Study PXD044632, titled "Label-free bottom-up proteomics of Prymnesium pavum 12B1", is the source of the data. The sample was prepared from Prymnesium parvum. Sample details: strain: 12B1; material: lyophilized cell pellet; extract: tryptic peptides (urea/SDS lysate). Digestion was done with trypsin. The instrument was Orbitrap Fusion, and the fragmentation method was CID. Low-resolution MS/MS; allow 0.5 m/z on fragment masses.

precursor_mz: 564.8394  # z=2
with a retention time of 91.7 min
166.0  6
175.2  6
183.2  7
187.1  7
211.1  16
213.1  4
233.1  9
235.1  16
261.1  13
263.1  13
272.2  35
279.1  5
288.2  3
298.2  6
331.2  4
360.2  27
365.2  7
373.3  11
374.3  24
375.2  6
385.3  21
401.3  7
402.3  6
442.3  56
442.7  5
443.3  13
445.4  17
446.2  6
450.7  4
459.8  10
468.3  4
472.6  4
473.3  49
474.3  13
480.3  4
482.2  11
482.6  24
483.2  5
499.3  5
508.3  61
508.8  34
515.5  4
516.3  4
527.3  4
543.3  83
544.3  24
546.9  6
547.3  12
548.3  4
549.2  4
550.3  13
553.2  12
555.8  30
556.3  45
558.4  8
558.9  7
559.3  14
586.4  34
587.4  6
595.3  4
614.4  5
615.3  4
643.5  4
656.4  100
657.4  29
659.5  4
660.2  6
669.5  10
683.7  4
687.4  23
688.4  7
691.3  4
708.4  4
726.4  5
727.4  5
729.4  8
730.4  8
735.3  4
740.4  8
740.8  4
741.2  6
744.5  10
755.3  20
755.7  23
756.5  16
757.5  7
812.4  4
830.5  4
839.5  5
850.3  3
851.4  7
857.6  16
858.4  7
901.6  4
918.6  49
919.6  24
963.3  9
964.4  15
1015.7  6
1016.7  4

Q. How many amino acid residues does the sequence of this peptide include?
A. 10 residues long.

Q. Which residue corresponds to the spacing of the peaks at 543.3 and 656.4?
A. The peaks are 113.1 apart, matching leucine or isoleucine (L/I) with residue mass 113.1.

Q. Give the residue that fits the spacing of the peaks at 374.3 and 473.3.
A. Taking the difference yields 99.0, in agreement with valine (V), residue mass 99.1.

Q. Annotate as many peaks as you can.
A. y1 (175.2), a2 (183.2), b2 (211.1), y2 (272.2), b3 (374.3), b3 isotope (375.2), y3 (385.3), y4 (442.3), a4 (445.4), y8^2 (459.8), b4 (473.3), b4 isotope (474.3), y9^2 (508.3), y5 (543.3), y5 isotope (544.3), parent-H2O^2 (556.3), a5 (558.4), b5 (586.4), b5 isotope (587.4), y6 (656.4), y6 isotope (657.4), a6 (659.5), b6-H2O (669.5), b6 (687.4), b6 isotope (688.4), b7-H2O (726.4), b7 (744.5), b8-H2O (839.5), b8 (857.6), b8 isotope (858.4), y8-NH3 (901.6), y8 (918.6), y8 isotope (919.6), y9 (1015.7), y9 isotope (1016.7)

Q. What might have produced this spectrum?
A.
- LPYVLTGLPR [almost certain, 99%]